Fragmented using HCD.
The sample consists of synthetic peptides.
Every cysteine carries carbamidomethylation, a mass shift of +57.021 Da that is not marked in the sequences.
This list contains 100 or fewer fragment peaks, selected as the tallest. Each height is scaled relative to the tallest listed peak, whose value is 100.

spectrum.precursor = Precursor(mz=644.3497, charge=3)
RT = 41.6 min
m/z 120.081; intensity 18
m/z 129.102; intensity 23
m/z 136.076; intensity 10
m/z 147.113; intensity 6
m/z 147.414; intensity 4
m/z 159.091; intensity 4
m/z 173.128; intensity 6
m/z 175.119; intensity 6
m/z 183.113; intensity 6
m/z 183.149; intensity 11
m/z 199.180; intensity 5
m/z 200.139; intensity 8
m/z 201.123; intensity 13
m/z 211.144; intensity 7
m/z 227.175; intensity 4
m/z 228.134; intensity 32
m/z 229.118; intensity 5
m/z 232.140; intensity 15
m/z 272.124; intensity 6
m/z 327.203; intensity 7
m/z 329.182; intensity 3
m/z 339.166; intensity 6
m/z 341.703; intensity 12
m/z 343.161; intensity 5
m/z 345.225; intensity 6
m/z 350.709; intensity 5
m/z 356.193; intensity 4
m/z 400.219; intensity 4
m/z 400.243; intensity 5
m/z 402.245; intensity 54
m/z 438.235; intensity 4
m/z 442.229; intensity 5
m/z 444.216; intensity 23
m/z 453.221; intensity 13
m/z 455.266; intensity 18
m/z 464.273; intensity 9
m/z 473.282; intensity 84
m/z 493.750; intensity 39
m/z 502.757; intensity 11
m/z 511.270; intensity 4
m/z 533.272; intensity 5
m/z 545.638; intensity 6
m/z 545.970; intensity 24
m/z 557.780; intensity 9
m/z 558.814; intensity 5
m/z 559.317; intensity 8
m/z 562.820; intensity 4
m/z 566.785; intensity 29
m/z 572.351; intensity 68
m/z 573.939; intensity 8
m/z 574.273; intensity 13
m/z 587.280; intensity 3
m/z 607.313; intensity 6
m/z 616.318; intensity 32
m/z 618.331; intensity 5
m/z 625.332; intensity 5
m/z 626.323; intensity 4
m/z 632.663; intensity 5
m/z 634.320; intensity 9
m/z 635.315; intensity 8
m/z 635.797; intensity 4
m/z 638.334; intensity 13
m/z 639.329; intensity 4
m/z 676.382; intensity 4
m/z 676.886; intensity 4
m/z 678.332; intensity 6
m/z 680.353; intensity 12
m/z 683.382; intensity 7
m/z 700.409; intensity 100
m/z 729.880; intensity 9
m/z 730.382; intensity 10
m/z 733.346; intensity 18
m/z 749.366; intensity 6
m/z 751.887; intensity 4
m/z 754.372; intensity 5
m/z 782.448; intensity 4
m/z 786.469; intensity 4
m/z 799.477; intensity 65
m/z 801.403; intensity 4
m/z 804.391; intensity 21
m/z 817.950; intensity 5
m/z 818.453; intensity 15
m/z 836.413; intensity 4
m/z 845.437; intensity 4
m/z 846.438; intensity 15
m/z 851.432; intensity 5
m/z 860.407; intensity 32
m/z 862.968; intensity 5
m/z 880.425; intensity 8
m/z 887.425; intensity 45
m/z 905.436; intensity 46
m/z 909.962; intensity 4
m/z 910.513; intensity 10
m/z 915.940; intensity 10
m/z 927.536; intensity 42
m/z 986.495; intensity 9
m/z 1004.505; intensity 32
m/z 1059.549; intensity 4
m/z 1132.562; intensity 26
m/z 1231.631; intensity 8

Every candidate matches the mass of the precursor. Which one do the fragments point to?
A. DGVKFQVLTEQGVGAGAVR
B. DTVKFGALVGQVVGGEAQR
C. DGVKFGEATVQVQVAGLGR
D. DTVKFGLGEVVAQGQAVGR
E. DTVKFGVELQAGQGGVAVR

Candidate C. Matched b and y ions per candidate: 7 for A, 2 for B, 26 for C, 4 for D and 2 for E.

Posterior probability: 0.99
Interpreted peaks: 120.081: immonium F, 173.128: int TV-CO, 175.119: y1, 183.113: int TV-H2O, 200.139: int VQ-CO, 201.123: int TV, 228.134: int VQ, 232.140: y2, 272.124: b3, 327.203: int VQV, 329.182: int TVQ, 345.225: y3, 350.709: y7++, 356.193: int QVQ, 400.219: b4, 400.243: y8++, 402.245: y4, 444.216: b9-H2O++, 453.221: b9++, 464.273: y9++, 473.282: y5, 493.750: b10-H2O++, 502.757: b10++, 557.780: b11-H2O++, 566.785: b11++, 572.351: y6, 587.280: b6-NH3, 607.313: b12-H2O++, 616.318: b12++, 680.353: b13++, 683.382: y7-NH3, 700.409: y7, 729.880: b14++, 730.382: b14++ isotope, 733.346: b7, 782.448: y8-NH3, 799.477: y8, 804.391: b8, 887.425: b9-H2O, 905.436: b9, 910.513: y9-NH3, 927.536: y9, 986.495: b10-H2O, 1004.505: b10, 1132.562: b11, 1231.631: b12